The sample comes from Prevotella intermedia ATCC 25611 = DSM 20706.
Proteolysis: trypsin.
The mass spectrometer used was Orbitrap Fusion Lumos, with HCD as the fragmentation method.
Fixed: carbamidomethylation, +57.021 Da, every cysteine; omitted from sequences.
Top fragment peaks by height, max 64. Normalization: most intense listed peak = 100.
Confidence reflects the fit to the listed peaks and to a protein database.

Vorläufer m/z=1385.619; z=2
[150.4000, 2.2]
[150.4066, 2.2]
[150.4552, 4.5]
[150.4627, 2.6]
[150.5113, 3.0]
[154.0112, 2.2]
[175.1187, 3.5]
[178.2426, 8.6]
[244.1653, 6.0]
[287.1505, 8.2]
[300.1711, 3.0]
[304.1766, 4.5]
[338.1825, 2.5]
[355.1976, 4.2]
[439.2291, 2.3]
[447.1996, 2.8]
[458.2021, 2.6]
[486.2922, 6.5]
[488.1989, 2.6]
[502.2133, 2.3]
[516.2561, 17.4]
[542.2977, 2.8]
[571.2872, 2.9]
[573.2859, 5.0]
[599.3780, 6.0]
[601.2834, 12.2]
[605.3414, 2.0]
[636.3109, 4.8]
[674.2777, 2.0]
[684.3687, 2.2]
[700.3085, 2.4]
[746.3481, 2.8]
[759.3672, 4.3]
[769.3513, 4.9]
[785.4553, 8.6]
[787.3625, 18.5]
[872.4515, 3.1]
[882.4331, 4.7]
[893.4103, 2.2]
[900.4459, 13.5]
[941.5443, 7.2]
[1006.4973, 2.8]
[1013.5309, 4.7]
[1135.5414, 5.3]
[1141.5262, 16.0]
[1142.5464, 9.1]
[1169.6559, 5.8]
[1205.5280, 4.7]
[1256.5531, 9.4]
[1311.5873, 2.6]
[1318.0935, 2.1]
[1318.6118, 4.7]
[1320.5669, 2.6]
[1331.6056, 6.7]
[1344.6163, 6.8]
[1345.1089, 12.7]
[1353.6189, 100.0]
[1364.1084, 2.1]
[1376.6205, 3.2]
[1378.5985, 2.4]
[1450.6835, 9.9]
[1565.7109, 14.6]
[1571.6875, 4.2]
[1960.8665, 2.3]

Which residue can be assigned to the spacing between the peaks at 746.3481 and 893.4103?
A gap of 147.0622 fits phenylalanine (F), residue mass 147.0684.

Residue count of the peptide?
Its length is 22 residues.

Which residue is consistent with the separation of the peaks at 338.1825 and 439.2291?
The residue mass of threonine (T) is 101.0477, which matches the gap of 101.0466.

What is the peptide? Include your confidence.
FRPDTEFLESLDDTQFENM(+15.99)TYR, 99%

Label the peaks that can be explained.
1353.6189 p-CH4SO++
516.2561 b4
1141.5262 y9-CH4SO
1565.7109 b13
1450.6835 b12
1256.5531 y10-CH4SO
287.1505 b2-NH3
1135.5414 b9
636.3109 y5-CH4SO
1205.5280 y9
304.1766 b2
1571.6875 y13-CH4SO
175.1187 y1
1376.6205 p-H2O++
746.3481 b6
1006.4973 b8
338.1825 y2
700.3085 y5
439.2291 y3
893.4103 b7

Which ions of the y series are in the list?
y1, y2, y3, y5 and y9.

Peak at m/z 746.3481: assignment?
The identity of the m/z 746.3481 peak is b6: the first 6 residues (FRPDTE), charge 1+.

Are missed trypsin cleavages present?
Count: 0.